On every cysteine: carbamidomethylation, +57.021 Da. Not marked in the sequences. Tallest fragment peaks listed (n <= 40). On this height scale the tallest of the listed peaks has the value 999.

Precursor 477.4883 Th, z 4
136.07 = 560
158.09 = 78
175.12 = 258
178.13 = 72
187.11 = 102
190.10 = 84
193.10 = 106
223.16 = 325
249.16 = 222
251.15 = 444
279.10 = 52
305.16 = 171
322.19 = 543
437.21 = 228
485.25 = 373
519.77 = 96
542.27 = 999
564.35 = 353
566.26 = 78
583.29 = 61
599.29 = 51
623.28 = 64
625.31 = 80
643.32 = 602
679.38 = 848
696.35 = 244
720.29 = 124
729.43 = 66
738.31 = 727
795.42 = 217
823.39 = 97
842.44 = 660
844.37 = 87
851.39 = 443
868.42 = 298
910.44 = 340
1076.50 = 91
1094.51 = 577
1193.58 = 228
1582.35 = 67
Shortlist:
* HLGEEGDIKDVATGYFR (99%)
Modifications: none | Precursor mass error: +1.0 ppm | Matched intensity: 67% | Source protein: Large ribosomal subunit protein bL9 (rplI, A0A0B7GV99) | Measured neutral mass: 1905.924 Da
Assignments:
- 158.09: y1-NH3
- 175.12: y1
- 223.16: a2
- 251.15: b2
- 305.16: y2-NH3
- 322.19: y2
- 437.21: b4
- 485.25: y3
- 519.77: y9-H2O++
- 542.27: y4
- 566.26: b5
- 623.28: b6
- 625.31: y5-H2O
- 643.32: y5
- 696.35: y6-H2O
- 720.29: b7-H2O
- 738.31: b7
- 795.42: y7-H2O
- 823.39: a8
- 851.39: b8
- 910.44: y8-H2O
- 1076.50: b10-H2O
- 1094.51: b10
- 1193.58: b11

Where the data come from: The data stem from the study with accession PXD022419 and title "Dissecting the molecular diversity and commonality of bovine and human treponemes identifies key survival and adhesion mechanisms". Experimental condition: organism: Treponema phagedenis; material: cell pellet. Protease for the digest: trypsin. Instrument: Q Exactive.